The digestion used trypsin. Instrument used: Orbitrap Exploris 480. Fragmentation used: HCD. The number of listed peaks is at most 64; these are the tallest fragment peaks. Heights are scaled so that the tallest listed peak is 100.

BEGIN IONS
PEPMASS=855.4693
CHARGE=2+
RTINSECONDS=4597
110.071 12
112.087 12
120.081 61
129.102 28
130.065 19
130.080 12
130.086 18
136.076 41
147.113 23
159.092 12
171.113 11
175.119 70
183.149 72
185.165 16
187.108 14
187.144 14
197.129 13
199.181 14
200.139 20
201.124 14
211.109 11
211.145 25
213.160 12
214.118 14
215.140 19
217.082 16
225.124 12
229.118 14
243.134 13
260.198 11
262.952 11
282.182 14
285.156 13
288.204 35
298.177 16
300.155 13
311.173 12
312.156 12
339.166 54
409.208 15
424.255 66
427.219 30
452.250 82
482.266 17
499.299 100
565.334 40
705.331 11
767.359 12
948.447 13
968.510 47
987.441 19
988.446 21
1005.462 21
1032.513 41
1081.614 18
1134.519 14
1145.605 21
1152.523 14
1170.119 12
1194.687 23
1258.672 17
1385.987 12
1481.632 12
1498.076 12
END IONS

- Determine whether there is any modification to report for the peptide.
  Yes, list cyclisation to pyroglutamate on the N-terminus and oxidation on M9.

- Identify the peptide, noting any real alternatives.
  (-17.03)-QLNILISEM(+15.99)GLPLNR
Estimated probability: 98%
Alternative assignments: none found

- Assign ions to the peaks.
  m/z 499.30: y4
m/z 452.25: b4
m/z 175.12: y1
m/z 424.26: a4
m/z 339.17: b3
m/z 968.51: y9-CH4SO
m/z 1032.51: y9
m/z 565.33: b5
m/z 1194.69: y11-CH4SO
m/z 1145.61: y10
m/z 1258.67: y11
m/z 197.13: a2
m/z 112.09: immonium R-NH3
m/z 225.12: b2
m/z 311.17: a3

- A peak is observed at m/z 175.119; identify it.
  That peak, m/z 175.119, is y1: the last residue (R), charge 1+.